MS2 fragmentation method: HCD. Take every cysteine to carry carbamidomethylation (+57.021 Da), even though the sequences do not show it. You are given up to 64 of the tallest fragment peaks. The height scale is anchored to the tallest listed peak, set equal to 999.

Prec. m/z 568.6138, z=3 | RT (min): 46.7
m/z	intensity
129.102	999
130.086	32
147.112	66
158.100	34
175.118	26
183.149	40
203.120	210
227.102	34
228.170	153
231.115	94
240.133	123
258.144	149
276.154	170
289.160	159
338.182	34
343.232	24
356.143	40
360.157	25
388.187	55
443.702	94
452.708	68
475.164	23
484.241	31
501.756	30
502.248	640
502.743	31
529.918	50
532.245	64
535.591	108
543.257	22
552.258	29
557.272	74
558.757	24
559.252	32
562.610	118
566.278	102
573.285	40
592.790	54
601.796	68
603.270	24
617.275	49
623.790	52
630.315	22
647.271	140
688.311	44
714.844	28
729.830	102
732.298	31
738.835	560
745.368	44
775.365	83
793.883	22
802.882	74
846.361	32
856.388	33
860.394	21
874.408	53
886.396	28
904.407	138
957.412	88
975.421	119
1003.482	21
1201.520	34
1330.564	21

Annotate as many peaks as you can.
y1-H2O = 129.102, y4 = 502.248, y12 2+ = 738.835, y2 = 276.154, b2 = 228.170, y2-H2O = 258.144, precursor-H2O 3+ = 562.610, y13 3+ = 535.591, y9 2+ = 566.278, y12-H2O 2+ = 729.830, y13 2+ = 802.882, y9-H2O 2+ = 557.272, b10 2+ = 601.796, y1 = 147.112, b10-H2O 2+ = 592.790, y7 = 874.408, y10 2+ = 623.790, y5 = 617.275, y11 2+ = 688.311, y6 = 745.368, internal PEE = 356.143, b5 = 573.285, internal PE = 227.102, y1-NH3 = 130.086, y4-H2O = 484.241, y8 2+ = 501.756, b12 2+ = 714.844, internal TEDE = 475.164, y13-H2O 2+ = 793.883

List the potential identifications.
  VKTEDEKEKDPEEK [near certain, 99%]
Probably co-isolated: MVEKDQDGGR [z=2] - y1 = 175.118, b2 = 231.115, y3 = 289.160, b3 = 360.157, y5 = 532.245, y6 = 647.271, y7 = 775.365, b7 = 846.361, y8 = 904.407, y9 = 1003.482